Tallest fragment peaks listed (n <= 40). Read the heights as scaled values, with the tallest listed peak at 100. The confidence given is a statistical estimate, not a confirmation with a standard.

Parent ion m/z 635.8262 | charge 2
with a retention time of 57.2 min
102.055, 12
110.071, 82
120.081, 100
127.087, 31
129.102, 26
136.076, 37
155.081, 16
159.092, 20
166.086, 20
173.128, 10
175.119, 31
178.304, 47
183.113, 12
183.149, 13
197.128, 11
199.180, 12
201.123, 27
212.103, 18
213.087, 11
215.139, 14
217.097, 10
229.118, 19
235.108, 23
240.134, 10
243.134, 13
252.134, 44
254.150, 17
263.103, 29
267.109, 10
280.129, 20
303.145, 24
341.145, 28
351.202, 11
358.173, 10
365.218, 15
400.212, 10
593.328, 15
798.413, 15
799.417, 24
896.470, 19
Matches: {"FDLPPGVLEHF": "65%"}
Precursor neutral mass: 1269.638 Da
Marked peaks:
166.09  y1+
303.15  y2+
798.41  y7+
263.10  b2+
358.17  b3-H2O+
235.11  a2+
252.13  PPG internal
254.15  PGV internal
351.20  PPGV internal
365.22  LPPG internal
593.33  PPGVLE internal
102.06  E immonium
110.07  H immonium
120.08  F immonium

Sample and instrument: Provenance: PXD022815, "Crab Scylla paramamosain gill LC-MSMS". Species sampled: Scylla paramamosain. Protease: trypsin. For these measurements the instrument was Orbitrap Fusion Lumos and fragmentation was done by HCD.